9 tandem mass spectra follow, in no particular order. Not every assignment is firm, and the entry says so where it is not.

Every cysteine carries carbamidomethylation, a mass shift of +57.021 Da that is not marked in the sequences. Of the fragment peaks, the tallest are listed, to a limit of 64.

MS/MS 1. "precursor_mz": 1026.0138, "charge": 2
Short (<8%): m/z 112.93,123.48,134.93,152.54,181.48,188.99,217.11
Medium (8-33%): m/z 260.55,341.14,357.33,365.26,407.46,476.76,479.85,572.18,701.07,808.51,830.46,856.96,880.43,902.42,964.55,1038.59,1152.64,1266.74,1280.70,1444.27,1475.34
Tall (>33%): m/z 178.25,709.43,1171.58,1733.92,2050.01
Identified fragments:
709.43	y7
808.51	y8
1038.59	y10
1152.64	y11
1280.70	y12
1733.92	y16
341.14	internal DPQ
Candidate: AMDPQDLQNTEVPIATTAK(+8), 90%
Formula: C80[13C]6H143N21[15N]2O32S; Theoretical neutral mass: 2050.0132 Da; Protein's organism: Homo sapiens

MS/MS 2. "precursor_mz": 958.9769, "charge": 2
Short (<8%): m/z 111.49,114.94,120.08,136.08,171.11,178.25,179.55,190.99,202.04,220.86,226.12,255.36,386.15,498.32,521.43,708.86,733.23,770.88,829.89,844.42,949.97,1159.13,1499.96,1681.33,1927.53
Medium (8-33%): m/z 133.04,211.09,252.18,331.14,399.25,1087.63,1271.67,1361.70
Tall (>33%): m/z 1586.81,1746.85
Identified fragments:
252.18	y2
399.25	y3
498.32	y4
1087.63	y9
1361.70	y11
1586.81	y13
1746.85	y14
171.11	b2
331.14	b3
949.97	prec-H2O^2
226.12	internal PQ
386.15	internal CPQ
120.08	imm. F
133.04	imm. C(cam)
136.08	imm. Y
Candidate: VACPQCNAEYLIVFPK(+8), 90%
Formula: C80[13C]6H133N19[15N]2O24S2; Theoretical neutral mass: 1915.9416 Da; Protein's organism: Homo sapiens

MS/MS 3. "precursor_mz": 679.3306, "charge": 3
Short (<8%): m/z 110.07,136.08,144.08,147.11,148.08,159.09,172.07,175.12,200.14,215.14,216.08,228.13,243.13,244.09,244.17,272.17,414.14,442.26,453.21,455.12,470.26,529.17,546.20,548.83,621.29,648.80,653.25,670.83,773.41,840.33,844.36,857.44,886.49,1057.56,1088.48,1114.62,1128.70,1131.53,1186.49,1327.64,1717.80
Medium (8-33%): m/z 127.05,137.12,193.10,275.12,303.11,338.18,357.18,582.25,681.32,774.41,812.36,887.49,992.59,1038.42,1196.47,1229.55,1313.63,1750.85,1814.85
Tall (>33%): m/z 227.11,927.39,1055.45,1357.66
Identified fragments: -
Candidate: unidentified

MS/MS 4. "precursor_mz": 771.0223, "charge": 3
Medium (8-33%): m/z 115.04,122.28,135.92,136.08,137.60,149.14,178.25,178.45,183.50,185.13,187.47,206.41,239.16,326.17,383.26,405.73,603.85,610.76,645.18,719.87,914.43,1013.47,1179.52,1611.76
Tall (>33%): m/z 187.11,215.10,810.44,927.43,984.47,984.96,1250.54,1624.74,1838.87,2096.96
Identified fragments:
185.13	y1
383.26	y3
927.43	y8
1179.52	y10
1250.54	y11
1624.74	y14
1838.87	y16
984.47	y17^2
2096.96	y18
215.10	b2
187.11	a2
Candidate: DVEETLFQVAHDPDCGDVVR(+10), 90%
Formula: C91[13C]6H149N23[15N]4O36S; Theoretical neutral mass: 2310.0462 Da; Protein's organism: Homo sapiens

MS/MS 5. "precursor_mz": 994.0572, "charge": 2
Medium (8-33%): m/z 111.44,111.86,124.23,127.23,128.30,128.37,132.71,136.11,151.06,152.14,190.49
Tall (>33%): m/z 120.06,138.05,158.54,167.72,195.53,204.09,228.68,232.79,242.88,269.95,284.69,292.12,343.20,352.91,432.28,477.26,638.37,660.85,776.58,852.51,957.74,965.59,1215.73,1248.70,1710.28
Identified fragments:
638.37	y7
852.51	y9
965.59	y10
1215.73	y12
343.20	b3
1248.70	b11
Candidate: TIQVENSHLILTGAGALNK(+8), 85%
Formula: C80[13C]6H147N23[15N]2O28; Theoretical neutral mass: 1986.0989 Da; Protein's organism: Homo sapiens

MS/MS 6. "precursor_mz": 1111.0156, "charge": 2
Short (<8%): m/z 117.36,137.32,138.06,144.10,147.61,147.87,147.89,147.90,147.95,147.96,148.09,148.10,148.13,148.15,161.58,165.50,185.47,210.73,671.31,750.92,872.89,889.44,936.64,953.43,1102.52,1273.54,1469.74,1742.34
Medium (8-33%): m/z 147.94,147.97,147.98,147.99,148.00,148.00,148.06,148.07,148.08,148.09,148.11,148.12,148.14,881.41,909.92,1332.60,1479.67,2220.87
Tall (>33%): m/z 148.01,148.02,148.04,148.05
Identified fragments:
1479.67	y12
881.41	y15^2
909.92	y16^2
953.43	y17^2
872.89	y15-NH3^2
Candidate: AMLSGPGQFAENETNEVNFR(+10), 90%
Formula: C88[13C]6H143N23[15N]4O33S; Theoretical neutral mass: 2220.0145 Da; Protein's organism: Homo sapiens

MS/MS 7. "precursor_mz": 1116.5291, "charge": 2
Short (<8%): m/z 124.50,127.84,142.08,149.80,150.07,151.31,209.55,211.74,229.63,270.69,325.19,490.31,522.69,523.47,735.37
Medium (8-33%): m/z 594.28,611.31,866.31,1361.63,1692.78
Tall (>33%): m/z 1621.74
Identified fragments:
1361.63	y12
1621.74	y14
1692.78	y15
611.31	b7
594.28	b7-NH3
325.19	internal PLN
Candidate: GSPLNAAPYGIESMSQDTEVR(+10), 60%

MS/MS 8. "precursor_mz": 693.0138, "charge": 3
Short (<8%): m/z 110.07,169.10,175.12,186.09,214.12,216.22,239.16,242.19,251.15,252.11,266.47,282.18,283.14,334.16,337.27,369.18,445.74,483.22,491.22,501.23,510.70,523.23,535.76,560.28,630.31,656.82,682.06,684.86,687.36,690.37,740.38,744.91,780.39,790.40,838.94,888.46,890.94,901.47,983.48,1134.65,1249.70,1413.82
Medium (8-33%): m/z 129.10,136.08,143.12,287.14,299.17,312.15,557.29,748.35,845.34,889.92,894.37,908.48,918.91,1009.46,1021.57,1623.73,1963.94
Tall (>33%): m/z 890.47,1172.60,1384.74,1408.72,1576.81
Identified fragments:
535.76	y8^2
1408.72	y11
740.38	y12^2
1576.81	y13
1963.94	y17
299.17	b3
501.23	b5
780.39	y13-NH3^2
369.18	b4-NH3
483.22	b5-H2O
143.12	a2
282.18	internal APL
110.07	imm. H
136.08	imm. Y
Candidate: LGQSDPAPLQHQMDIYQK(+8), 65%

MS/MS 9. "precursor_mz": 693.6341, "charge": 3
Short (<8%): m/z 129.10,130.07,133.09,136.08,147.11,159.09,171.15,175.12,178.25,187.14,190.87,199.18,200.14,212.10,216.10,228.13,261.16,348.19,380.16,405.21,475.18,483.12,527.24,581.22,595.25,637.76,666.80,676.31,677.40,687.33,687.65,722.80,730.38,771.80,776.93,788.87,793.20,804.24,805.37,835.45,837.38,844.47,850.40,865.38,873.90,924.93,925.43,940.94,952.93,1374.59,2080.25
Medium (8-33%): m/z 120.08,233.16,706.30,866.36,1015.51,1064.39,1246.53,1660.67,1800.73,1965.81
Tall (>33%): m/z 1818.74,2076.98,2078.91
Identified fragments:
175.12	y1
405.21	y3
706.30	y6
805.37	y7
1015.51	y9
722.80	y12^2
1660.67	y14
866.36	y15^2
1818.74	y16
1965.81	y17
261.16	b2
348.19	b3
1064.39	b9
1800.73	y16-H2O
233.16	a2
120.08	imm. F
Candidate: LFSASEFEDPLVGEDTER with a calcium ion in place of two protons (+37.947 Da) (unlocalised), 90%
Protein's organism: Homo sapiens

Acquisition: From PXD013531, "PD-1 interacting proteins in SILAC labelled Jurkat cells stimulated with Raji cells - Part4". The sample analysed here came from Homo sapiens. Jurkat-PD-1-OST cells mixed with SILAC heavy (Lys8/Arg10) Raji cells plus SEE, lysed in n-dodecyl-β-maltoside, Strep-Tactin affinity purification, trypsin digestion; Orbitrap Fusion Lumos HCD data-dependent acquisition. The proteins underwent trypsin digestion. MS/MS acquired on Orbitrap Fusion Lumos. Where isotope peaks gave a fragment's charge, it was converted to its singly charged m/z.